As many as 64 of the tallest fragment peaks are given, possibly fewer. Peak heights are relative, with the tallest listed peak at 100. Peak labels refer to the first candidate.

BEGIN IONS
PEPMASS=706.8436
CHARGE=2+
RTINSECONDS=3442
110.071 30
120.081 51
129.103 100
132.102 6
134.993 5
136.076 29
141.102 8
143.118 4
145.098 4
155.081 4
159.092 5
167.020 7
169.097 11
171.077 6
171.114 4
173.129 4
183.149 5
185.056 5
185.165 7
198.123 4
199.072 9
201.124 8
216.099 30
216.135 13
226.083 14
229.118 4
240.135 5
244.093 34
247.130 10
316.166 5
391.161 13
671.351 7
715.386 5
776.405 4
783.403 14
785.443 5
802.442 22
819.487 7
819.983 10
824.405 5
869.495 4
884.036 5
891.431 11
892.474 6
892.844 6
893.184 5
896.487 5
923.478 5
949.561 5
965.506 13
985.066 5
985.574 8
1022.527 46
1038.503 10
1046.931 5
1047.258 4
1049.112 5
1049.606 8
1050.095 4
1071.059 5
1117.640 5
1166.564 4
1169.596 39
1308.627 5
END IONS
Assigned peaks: 132.102 is y1, 247.130 is y2, 802.442 is y7, 965.506 is y8, 1022.527 is y9, 1169.596 is y10, 244.093 is b2, 391.161 is b3, 1166.564 is b10, 229.118 is y2-18, 226.083 is b2-18, 216.099 is a2, 120.081 is F immonium, 136.076 is Y immonium
Assignment: NEFGYSNRVVDL (very strong)
Modified residues: none
Chemical formula: C62H93N17O21
Precursor error: -0.4 ppm
Share of listed intensity explained: 42%
Bonds covered: 6 of 11
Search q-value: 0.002
Source protein: Glyceraldehyde-3-phosphate dehydrogenase (GAPDH, P04406)
Location: 316-327
Observed mass: 1411.673 Da
Order not fixed by the main ion series: N1-E2, S6-V10

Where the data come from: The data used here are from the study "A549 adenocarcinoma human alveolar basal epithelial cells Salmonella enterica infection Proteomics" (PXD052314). The study covers Escherichia coli and Homo sapiens. Sample details: strain: A549; material: cells. The peptides under study were measured in the absence of a protease digestion step. The peptide ions were fragmented by HCD; the mass spectrometer was Orbitrap Exploris 480.